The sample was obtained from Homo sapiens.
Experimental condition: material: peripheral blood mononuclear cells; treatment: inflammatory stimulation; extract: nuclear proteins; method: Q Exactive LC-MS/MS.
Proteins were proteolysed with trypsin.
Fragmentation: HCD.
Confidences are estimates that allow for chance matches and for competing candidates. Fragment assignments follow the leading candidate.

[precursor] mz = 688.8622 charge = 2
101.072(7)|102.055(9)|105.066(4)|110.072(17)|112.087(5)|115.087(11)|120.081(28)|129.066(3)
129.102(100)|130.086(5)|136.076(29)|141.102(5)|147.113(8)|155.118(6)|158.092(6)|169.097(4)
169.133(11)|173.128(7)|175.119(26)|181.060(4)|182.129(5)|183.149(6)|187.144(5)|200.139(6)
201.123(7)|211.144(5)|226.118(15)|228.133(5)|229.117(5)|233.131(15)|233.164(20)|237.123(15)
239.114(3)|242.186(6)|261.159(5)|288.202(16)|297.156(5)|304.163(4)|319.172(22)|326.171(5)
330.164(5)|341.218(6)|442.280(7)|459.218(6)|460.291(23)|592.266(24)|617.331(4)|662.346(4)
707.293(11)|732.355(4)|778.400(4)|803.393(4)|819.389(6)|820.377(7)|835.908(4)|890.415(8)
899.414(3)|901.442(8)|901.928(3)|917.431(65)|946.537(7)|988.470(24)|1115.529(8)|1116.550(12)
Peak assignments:
175.119 y1 +R
319.172 y3 +SG
592.266 y6 +ASD
707.293 y7 +D
820.377 y8 +L
917.431 y9 +P
459.218 y9(2+)
988.470 y10 +A
1116.550 y11 +K
261.159 b2 +FL
460.291 b4 +KA
158.092 y1-17
899.414 y9-18
442.280 b4-18
233.164 a2
326.171 int(PLD)
112.087 imm R-17
120.081 imm F
Leading candidate: FLKAPLDASDSGR
Probability correct: 99%
Monoisotopic mass: 1375.7096 Da
Precursor error: +0.2 ppm
Cleavages seen: 8 of 12
Organism: Homo sapiens